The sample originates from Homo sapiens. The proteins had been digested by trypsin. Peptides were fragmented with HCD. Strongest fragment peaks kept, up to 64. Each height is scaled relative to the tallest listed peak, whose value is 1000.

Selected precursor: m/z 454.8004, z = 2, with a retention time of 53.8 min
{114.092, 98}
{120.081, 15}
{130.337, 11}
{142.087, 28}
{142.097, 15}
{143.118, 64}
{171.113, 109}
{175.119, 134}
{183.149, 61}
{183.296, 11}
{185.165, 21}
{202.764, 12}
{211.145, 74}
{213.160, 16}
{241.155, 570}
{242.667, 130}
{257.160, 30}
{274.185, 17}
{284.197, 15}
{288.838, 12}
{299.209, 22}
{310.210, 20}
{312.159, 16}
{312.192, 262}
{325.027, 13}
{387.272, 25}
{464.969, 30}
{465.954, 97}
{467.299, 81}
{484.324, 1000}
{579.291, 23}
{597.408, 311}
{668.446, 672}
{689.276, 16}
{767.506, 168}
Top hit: (+42.01)-VVALPLVR [99%]
PTMs: acetylation on the N-terminus
Molecular formula: C43H77N11O10
Theoretical neutral mass: 907.5855 Da
Mass error: +0.8 ppm
Taxon: Homo sapiens
Labelled peaks: 114.092 is a1, 142.087 is b1, 143.118 is int(VA-CO), 171.113 is int(VA), 175.119 is y1, 183.149 is int(LP-CO), 211.145 is int(LP), 213.160 is a2, 241.155 is b2, 242.667 is y4^2+, 257.160 is y2-NH3, 274.185 is y2, 284.197 is a3, 299.209 is y5^2+, 310.210 is int(PLV), 312.192 is b3, 387.272 is y3, 467.299 is y4-NH3, 484.324 is y4, 597.408 is y5, 668.446 is y6